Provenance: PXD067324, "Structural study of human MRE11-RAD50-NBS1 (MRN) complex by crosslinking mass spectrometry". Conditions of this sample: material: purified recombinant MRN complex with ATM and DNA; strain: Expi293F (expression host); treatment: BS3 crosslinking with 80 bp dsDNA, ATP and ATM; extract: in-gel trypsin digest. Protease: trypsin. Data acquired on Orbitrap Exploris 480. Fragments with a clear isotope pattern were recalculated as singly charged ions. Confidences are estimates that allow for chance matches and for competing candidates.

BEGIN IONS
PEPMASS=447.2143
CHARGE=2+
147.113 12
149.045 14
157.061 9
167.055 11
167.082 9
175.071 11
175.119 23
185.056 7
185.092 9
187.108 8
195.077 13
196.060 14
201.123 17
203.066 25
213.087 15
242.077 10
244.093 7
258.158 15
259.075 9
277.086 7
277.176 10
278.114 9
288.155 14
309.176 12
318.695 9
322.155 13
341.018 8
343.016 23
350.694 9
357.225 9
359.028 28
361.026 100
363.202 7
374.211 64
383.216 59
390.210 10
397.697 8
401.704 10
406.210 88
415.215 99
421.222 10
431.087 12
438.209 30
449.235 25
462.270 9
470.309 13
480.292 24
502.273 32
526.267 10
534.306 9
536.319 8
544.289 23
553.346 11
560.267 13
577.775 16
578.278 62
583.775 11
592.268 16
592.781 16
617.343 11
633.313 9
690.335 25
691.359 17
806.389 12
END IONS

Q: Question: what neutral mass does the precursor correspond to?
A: In daltons, 892.414, from (m/z − 1.00728) × 2.

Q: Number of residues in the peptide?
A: 8 residues.

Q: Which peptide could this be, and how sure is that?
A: SN[+0.9840]LESSQK
Probability correct: 0.99

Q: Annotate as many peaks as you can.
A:
y(1)	147.113
a(2)	175.071
b(2)-H2O	185.056
b(2)	203.066
a(3)	288.155
prec-H2O²⁺	438.209
y(4)	449.235
y(5)-H2O	560.267
y(5)	578.278
y(6)	691.359
y(7)	806.389

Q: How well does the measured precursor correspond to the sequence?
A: The theoretical m/z is 447.2142, which gives an error of +0.3 ppm.

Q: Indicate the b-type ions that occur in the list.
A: b2.

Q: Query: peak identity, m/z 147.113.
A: The ion observed at m/z 147.113 is y(1). It represents the last residue (K), charge 1+.

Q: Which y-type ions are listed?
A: y1, y4, y5, y6 and y7.